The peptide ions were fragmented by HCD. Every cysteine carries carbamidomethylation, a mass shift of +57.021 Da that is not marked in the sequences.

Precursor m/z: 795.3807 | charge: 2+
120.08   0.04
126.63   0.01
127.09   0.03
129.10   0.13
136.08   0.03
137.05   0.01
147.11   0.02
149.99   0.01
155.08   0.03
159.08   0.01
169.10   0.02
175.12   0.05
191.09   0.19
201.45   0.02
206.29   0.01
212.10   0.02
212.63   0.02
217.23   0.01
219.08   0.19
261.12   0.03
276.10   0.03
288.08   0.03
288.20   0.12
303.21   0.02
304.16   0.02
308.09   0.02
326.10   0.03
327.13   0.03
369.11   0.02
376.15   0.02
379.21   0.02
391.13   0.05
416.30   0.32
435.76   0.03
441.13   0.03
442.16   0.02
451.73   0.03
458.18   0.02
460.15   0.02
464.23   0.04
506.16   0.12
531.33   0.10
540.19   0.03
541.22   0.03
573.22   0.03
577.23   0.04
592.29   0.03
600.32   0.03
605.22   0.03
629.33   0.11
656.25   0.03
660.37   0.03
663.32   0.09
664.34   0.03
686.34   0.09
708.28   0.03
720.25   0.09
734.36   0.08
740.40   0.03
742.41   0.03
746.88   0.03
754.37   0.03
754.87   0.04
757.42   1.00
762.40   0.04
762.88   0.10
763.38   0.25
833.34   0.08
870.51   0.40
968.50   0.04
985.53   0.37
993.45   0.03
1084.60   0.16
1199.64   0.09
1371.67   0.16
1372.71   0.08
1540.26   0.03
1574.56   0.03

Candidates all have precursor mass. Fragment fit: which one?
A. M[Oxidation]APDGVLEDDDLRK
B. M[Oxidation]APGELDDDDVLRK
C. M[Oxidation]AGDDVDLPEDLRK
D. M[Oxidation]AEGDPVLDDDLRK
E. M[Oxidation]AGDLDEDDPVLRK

(C)
b and y ion matches: 7 for A, 6 for B, 21 for C, 7 for D and 10 for E.

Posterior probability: 0.99
Matched peaks: 147.11 = y1; 303.21 = y2; 416.30 = y3; 531.33 = y4; 660.37 = y5; 757.42 = y6; 870.51 = y7; 435.76 = y7 2+; 985.53 = y8; 1084.60 = y9; 1199.64 = y10; 600.32 = y10 2+; 1371.67 = y12; 686.34 = y12 2+; 219.08 = b2; 276.10 = b3; 391.13 = b4; 506.16 = b5; 605.22 = b6; 720.25 = b7; 833.34 = b8; 129.10 = y1-H2O; 740.40 = y6-NH3; 968.50 = y8-NH3; 155.08 = b2-CH4SO; 212.10 = b3-CH4SO; 327.13 = b4-CH4SO; 656.25 = b7-CH4SO; 191.09 = a2; 577.23 = a6; 763.38 = p-CH4SO 2+; 288.08 = int GDD